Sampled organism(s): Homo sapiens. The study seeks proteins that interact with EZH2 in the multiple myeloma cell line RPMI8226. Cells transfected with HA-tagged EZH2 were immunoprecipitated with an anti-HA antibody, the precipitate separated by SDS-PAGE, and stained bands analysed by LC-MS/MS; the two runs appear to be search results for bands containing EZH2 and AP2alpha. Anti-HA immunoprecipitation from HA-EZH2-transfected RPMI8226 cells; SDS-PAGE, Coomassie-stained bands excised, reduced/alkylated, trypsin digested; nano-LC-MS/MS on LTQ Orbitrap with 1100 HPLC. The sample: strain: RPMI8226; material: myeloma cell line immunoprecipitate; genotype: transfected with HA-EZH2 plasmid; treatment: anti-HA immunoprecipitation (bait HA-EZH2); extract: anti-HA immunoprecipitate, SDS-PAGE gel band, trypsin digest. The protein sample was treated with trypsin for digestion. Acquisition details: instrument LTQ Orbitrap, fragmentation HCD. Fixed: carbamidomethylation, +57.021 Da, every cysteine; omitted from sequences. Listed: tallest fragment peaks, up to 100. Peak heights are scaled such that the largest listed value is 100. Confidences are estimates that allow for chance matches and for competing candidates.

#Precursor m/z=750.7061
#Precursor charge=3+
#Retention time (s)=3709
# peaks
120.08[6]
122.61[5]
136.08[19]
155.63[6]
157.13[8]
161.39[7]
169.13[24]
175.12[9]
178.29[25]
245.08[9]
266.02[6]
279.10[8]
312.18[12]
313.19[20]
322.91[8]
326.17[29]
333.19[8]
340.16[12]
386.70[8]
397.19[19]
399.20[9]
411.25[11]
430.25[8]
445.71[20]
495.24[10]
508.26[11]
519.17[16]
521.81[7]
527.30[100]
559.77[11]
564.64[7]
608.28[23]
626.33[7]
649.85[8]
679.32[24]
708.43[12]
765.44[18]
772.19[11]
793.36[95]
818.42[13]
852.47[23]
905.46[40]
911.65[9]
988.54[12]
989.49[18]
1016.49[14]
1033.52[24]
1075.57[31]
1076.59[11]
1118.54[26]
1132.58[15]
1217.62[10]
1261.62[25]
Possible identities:
1. HDGGLQANPVEVQSYQPPWK | very high
Chemical formula: C101H148N28O31
Calculated monoisotopic mass: 2249.0865 Da
Precursor mass error: +4.4 ppm
Cleavages seen: 12 of 19
Protein: Insulin gene enhancer protein ISL-1 (ISL1, P61371)
Position in protein: 273-292
Taxon: Homo sapiens
Measured neutral mass: 2249.096 Da
Order taken from the database: H1-Q6, Y15-Q16, W19-K20
Peak identities:
immonium Y: 136.08
LQA internal: 313.19
PVE internal: 326.17
y2: 333.19
b7^2: 340.16
b8^2: 397.19
y3: 430.25
b9^2: 445.71
b10^2: 495.24
y8-H2O^2: 508.26
y4: 527.30
b11^2: 559.77
b6: 608.28
b7: 679.32
b8: 793.36
y6: 818.42
y7: 905.46
b10: 989.49
y8-NH3: 1016.49
y8: 1033.52
b11: 1118.54
y9: 1132.58
y10: 1261.62